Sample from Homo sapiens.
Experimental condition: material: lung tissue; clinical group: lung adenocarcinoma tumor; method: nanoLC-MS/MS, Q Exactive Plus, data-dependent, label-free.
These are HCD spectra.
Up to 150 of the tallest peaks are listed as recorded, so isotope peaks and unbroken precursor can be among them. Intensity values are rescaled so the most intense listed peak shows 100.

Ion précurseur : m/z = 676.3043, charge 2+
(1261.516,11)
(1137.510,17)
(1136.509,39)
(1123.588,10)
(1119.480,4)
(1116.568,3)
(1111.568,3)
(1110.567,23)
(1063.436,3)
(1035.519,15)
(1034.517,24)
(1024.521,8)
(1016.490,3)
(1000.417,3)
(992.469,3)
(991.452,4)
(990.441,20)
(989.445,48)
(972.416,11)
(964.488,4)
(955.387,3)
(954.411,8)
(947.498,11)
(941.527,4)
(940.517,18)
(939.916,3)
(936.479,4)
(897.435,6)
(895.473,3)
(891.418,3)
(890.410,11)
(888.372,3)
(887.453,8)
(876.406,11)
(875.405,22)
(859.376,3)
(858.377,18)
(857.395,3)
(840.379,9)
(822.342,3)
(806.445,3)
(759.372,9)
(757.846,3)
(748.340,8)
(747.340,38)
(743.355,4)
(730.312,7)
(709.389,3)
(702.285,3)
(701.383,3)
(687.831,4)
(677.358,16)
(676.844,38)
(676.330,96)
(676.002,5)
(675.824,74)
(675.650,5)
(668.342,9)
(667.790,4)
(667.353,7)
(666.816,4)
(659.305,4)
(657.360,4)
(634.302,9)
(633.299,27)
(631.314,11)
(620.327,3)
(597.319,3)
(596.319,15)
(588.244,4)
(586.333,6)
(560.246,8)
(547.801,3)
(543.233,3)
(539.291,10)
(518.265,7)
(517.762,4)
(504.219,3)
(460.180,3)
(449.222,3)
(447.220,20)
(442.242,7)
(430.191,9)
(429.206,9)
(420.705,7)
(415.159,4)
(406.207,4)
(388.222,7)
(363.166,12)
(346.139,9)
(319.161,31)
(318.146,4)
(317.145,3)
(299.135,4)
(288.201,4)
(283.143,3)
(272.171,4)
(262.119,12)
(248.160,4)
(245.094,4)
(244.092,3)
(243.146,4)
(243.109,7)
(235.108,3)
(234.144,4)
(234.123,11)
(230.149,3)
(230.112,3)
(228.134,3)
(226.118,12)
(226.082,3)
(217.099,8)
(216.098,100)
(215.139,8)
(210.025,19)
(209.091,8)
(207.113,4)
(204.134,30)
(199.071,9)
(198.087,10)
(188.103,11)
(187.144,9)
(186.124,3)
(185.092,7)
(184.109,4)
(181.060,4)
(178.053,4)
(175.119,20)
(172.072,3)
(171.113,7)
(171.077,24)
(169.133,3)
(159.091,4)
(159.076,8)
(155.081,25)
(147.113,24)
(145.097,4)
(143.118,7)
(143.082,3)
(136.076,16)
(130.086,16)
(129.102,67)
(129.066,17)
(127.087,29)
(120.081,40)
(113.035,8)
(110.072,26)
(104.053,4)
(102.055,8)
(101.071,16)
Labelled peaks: y1 +K (147.113); y2 +G (204.134); y3 +D (319.161); y4 +Q (447.220); y5 +W (633.299); y6 +N (747.340); y7 +Q (875.405); y8 +N (989.445); y9 +F (1136.509); b2 +TN (216.098); b3 +F (363.166); y1-H2O (129.102); y1-NH3 (130.086); y2-H2O (186.124); y4-H2O (429.206); y4-NH3 (430.191); y6-NH3 (730.312); y7-H2O (857.395); y7-NH3 (858.377); y8-NH3 (972.416); y9-NH3 (1119.480); y9-NH3++ (560.246); b2-H2O (198.087); b2-NH3 (199.071); b3-NH3 (346.139); b4-NH3 (460.180); b5-NH3 (588.244); b6-NH3 (702.285); b7-NH3 (888.372); a2 (188.103); prec-NH3++ (667.790); internal NF-CO (234.123); internal NQ (243.109); internal QD (244.092); internal NF (262.119); internal NFNQ (504.219); internal NQNW (543.233); Q immonium (101.071); F immonium (120.081); W immonium (159.091); b2 iso1 (217.099); y5 iso1 (634.302); y6 iso1 (748.340); y7-NH3 iso1 (859.376); y7 iso1 (876.406); y8 iso1 (990.441); y8 iso2 (991.452); y9 iso1 (1137.510)
Putative peptide: TNFNQNWQDGK (confidence 99%)
Modifications: none
Chemical formula: C58H82N18O20
Calculated monoisotopic mass: 1350.5953 Da
Intensity explained: 45%
Cleavages seen: 9 of 10
Taxon: Homo sapiens
Measured neutral mass: 1350.594 Da
Residues the ladder does not order: T1-N2